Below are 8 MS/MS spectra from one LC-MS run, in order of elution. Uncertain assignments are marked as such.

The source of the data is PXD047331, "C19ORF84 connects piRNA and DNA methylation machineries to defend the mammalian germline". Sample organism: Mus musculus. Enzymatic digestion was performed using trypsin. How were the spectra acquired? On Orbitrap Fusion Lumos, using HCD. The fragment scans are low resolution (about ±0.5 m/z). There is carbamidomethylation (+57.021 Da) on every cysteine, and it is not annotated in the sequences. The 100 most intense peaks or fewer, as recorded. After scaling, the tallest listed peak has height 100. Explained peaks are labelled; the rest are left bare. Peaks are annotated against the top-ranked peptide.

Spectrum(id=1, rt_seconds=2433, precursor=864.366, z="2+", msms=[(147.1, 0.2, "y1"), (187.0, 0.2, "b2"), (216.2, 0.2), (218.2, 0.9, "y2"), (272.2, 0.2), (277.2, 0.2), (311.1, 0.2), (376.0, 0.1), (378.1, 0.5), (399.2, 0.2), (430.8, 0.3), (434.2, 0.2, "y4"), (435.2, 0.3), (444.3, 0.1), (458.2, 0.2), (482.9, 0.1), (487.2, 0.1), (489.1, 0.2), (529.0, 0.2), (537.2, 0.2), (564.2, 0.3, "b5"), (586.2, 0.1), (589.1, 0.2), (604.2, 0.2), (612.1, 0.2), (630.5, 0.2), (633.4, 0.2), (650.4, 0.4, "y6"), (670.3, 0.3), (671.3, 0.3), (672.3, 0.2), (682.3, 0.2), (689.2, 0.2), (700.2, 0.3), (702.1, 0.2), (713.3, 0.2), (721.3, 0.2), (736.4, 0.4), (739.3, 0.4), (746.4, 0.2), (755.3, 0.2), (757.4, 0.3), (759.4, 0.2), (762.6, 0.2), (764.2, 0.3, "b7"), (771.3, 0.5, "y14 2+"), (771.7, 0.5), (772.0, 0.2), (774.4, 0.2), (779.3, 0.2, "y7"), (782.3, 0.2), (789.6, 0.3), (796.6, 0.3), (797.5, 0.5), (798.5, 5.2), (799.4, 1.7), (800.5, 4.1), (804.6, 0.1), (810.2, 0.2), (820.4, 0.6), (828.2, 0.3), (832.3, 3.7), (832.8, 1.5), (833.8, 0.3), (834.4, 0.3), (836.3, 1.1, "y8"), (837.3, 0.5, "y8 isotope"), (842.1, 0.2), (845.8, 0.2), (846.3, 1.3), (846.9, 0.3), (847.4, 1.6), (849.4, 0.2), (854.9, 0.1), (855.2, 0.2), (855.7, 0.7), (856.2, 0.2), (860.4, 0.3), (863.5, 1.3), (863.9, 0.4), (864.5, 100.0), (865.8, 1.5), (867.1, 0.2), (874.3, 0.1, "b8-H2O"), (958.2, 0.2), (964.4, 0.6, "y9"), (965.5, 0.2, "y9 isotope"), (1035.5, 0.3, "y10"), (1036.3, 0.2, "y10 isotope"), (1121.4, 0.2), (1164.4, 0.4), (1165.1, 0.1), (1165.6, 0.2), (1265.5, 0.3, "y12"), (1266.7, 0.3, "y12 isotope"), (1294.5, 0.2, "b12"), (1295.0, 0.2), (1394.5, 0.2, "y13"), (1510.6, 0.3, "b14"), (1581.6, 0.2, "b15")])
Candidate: GEM(+15.99)ETEAKGESESEAK
Estimated confidence: secure

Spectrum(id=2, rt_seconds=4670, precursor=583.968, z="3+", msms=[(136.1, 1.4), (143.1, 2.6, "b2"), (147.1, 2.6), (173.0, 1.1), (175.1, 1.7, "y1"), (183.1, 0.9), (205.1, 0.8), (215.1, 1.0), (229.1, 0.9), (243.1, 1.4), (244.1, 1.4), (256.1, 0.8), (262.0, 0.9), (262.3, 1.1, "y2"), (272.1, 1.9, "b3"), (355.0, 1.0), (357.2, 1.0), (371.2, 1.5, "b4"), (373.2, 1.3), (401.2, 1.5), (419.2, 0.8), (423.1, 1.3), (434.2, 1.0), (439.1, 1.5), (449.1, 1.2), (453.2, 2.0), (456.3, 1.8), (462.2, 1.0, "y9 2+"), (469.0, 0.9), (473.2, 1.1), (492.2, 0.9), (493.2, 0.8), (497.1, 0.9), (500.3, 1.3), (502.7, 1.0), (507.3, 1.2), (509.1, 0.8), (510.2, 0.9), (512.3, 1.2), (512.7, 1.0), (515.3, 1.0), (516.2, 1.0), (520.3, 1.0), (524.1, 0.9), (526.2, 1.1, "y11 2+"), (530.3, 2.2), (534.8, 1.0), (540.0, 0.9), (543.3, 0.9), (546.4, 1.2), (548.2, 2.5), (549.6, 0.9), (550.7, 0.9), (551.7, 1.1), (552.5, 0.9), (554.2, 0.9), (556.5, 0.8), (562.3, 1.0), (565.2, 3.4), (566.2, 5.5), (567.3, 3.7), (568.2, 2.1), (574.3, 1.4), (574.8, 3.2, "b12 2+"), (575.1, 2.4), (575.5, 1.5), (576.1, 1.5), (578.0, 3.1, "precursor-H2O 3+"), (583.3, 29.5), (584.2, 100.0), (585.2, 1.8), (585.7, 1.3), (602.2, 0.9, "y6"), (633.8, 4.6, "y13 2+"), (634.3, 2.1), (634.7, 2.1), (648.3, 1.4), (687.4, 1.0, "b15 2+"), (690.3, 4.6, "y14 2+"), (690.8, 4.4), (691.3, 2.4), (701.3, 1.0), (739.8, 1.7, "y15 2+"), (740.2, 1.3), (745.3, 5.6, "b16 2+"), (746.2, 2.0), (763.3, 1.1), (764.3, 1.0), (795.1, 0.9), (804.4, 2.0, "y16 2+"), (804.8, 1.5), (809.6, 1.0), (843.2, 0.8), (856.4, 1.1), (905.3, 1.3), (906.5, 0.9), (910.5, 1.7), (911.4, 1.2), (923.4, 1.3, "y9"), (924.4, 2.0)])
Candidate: AAEVLSQGAHLAAGPDSR
Estimated confidence: secure

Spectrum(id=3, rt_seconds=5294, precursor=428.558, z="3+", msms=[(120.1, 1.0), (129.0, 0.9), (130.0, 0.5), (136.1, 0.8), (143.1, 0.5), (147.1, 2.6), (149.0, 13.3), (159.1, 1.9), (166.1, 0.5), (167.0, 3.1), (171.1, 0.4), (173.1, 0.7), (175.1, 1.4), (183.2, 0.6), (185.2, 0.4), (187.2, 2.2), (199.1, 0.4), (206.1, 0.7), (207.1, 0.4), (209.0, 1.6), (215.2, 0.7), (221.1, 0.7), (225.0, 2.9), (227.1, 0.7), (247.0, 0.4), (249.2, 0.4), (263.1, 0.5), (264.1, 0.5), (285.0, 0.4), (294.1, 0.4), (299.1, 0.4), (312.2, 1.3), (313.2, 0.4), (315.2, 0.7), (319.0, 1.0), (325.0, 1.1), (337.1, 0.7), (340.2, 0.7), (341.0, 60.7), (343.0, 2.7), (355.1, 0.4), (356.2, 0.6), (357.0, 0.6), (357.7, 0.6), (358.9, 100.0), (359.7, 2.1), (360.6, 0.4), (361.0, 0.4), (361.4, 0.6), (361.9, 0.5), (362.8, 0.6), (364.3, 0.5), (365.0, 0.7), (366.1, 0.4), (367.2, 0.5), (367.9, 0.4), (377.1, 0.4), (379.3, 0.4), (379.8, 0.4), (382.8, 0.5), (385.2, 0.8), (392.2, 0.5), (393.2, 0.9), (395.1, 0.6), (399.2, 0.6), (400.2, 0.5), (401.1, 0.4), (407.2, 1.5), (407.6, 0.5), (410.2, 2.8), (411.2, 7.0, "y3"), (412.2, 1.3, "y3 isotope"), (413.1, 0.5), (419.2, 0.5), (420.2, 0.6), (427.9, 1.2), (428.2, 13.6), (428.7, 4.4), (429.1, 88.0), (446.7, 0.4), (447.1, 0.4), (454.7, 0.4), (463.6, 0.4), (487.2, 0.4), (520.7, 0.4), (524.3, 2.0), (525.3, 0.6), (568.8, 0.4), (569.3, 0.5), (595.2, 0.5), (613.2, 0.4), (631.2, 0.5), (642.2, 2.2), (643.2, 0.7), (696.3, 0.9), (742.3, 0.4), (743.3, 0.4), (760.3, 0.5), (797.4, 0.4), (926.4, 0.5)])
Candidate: M(+15.99)PLESWIVHR
Estimated confidence: probable

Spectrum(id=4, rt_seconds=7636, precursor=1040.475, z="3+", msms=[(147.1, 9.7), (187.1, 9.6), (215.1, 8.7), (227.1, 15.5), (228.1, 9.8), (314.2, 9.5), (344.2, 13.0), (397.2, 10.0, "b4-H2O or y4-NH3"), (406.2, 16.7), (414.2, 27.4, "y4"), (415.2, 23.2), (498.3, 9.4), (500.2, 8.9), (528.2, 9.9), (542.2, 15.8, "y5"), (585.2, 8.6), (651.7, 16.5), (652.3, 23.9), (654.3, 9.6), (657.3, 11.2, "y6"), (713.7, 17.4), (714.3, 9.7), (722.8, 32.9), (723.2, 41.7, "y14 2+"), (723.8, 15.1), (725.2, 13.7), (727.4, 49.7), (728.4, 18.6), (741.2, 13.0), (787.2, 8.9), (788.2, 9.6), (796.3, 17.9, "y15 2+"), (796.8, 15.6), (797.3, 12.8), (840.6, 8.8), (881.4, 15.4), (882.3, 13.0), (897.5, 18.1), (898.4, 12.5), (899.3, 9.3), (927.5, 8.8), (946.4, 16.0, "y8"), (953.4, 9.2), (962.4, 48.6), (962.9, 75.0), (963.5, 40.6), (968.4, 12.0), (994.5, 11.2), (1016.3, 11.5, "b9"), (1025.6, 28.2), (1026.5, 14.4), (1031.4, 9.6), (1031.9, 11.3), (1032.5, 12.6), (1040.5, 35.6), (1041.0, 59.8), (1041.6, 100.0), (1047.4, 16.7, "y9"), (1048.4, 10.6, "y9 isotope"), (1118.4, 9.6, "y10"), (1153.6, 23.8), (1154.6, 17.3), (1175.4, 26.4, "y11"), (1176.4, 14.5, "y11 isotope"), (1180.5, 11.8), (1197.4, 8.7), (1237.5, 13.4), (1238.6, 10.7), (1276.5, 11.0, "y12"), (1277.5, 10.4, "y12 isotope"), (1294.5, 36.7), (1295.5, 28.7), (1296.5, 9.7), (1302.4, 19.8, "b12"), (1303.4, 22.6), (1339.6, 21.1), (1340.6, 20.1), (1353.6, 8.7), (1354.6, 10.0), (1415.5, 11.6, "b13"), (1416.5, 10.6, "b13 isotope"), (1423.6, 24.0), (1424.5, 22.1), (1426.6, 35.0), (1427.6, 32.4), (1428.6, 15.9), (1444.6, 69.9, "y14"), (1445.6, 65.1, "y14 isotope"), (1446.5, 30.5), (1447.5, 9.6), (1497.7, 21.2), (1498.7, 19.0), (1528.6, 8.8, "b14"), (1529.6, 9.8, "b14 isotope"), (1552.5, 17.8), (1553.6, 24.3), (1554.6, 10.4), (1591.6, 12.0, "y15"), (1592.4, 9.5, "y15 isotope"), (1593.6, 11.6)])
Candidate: TSEPEEEDVSQAILFPATGATCEDQPAAR
Estimated confidence: secure

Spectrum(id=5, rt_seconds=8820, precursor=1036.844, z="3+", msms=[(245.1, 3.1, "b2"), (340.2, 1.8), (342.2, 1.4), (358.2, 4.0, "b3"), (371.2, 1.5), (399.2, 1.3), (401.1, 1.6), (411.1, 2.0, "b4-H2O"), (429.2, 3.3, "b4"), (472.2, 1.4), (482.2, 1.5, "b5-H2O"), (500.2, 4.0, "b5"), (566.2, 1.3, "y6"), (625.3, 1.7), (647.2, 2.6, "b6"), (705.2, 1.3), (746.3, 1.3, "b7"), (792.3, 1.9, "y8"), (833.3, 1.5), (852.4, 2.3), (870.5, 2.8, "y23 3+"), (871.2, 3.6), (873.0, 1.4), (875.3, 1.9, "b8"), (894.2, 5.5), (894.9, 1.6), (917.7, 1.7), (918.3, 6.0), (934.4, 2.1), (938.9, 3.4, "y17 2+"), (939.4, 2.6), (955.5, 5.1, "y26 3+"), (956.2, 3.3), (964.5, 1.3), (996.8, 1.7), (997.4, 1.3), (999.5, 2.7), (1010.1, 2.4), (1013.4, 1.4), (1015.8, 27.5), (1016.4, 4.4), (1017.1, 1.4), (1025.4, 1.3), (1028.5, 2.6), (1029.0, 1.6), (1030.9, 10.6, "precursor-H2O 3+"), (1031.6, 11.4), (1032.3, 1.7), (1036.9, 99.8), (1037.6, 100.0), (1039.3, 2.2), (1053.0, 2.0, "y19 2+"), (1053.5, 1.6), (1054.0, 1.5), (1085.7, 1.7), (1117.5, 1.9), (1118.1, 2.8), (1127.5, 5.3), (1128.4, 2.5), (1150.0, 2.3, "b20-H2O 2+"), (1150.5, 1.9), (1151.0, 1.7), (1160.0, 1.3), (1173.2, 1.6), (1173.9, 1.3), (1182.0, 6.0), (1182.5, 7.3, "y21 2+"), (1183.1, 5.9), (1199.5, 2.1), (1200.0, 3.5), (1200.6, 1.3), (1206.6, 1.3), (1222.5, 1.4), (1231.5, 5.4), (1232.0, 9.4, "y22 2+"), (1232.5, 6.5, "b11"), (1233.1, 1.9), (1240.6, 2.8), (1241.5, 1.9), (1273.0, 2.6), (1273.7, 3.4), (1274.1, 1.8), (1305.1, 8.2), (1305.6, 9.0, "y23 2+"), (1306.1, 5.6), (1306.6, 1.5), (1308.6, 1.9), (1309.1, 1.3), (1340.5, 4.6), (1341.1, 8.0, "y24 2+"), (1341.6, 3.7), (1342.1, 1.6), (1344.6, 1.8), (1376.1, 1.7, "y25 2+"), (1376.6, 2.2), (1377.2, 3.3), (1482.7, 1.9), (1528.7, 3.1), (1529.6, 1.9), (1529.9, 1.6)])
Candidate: EDLAAFVEELDKVEAQEREDILAGM(+15.99)SGK
Estimated confidence: secure

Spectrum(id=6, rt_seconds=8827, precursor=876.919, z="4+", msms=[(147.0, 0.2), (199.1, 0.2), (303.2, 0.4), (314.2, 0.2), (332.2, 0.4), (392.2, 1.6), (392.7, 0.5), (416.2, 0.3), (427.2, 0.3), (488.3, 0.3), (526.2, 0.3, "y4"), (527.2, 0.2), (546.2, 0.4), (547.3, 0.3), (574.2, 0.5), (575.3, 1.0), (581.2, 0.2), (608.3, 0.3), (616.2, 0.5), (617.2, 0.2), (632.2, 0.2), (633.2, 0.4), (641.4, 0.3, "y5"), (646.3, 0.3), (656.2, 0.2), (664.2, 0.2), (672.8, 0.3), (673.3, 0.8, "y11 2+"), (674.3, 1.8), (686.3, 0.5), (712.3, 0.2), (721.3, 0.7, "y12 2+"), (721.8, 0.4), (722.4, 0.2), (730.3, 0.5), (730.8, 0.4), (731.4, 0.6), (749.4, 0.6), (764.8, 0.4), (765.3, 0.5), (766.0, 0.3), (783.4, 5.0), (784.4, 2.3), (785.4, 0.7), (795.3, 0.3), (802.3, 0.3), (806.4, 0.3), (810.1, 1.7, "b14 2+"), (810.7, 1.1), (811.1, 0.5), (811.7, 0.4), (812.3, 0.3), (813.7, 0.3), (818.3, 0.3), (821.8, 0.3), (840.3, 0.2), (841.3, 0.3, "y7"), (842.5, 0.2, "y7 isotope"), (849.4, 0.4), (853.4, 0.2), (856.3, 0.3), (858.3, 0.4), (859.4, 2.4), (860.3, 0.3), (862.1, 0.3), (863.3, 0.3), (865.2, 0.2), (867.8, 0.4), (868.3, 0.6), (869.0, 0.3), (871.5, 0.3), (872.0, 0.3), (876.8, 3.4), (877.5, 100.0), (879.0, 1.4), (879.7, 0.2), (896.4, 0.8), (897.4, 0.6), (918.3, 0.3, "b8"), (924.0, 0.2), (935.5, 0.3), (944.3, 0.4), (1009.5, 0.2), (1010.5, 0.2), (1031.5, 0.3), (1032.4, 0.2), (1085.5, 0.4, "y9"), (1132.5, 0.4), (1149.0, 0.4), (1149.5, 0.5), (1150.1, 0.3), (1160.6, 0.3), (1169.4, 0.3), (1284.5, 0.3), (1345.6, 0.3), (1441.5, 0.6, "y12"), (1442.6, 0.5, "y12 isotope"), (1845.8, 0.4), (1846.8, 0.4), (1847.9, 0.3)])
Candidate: TGM(+15.99)LEELQM(+15.99)EPEVVQGLFPCVDELSDIHTR
Estimated confidence: uncertain
Also possible: CDEWQDDLQQQRADWEASGTLLKGVSLMPK, outside chance
More than one peptide fits the precursor and some of the fragments.

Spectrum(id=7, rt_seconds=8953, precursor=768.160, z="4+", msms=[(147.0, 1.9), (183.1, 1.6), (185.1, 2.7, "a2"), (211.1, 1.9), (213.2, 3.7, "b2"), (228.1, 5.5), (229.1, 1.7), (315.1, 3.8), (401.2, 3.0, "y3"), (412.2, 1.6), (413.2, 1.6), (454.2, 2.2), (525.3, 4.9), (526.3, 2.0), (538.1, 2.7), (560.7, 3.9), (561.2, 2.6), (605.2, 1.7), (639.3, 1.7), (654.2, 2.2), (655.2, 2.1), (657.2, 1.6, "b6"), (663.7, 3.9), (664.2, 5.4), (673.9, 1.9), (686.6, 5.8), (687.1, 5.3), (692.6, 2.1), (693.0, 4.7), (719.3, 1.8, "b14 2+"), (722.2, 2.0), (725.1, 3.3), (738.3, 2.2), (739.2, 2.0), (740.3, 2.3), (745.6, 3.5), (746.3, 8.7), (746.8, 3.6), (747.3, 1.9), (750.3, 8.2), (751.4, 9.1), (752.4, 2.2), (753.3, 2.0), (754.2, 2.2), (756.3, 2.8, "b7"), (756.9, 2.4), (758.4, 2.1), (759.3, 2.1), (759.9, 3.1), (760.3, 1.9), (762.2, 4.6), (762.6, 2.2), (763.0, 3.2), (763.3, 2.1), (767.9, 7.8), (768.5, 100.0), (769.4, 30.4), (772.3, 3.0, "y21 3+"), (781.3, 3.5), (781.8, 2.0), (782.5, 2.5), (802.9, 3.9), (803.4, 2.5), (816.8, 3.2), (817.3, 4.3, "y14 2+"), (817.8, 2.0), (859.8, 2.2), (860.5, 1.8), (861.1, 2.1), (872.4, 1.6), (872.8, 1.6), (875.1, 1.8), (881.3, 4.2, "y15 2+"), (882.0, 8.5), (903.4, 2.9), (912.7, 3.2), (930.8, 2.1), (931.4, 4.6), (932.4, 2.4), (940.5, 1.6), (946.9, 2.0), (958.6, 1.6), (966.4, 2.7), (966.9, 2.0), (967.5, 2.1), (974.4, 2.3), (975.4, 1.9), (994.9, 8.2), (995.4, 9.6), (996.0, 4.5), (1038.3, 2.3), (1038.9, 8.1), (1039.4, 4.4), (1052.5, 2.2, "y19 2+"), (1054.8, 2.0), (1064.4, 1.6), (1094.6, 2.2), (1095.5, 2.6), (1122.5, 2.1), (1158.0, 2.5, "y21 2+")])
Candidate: VLLDDTVPLTAAVEASQSLQSHTEYIIR
Estimated confidence: probable

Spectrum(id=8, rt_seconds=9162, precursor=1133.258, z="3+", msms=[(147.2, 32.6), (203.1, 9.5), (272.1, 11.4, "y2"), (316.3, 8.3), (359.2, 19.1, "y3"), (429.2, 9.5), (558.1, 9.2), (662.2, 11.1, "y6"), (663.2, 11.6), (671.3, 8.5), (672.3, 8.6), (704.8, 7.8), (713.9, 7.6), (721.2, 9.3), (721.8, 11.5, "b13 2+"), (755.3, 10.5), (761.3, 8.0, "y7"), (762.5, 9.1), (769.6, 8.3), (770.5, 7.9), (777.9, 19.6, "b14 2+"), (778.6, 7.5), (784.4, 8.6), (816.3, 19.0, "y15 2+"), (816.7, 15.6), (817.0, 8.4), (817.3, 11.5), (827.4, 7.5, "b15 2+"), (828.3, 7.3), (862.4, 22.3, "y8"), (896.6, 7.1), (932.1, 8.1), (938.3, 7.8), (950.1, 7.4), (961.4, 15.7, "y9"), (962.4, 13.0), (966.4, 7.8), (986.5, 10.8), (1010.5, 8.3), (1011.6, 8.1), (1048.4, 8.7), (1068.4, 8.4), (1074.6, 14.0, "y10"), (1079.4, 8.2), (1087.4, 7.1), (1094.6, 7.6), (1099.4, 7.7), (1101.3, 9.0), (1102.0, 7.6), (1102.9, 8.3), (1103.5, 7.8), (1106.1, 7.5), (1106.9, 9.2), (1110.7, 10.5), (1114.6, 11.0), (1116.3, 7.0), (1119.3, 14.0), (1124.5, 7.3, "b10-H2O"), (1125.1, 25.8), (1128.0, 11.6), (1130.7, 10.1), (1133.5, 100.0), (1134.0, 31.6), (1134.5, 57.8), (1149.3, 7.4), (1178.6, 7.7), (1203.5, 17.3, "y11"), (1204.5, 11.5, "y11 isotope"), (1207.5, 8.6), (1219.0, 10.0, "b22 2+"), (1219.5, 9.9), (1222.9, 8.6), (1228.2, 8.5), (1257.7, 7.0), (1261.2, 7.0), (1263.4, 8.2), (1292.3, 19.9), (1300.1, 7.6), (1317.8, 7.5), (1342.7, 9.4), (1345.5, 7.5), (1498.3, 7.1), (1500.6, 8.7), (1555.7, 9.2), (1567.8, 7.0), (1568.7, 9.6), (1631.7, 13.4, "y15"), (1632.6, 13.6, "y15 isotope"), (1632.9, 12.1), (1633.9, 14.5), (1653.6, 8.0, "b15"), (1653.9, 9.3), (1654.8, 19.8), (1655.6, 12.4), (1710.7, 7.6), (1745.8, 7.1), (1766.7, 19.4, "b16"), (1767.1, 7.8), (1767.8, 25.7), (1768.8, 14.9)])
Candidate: VNLIGEHTDYNQGLVLPM(+15.99)ALELVTVM(+15.99)VGSPR
Estimated confidence: probable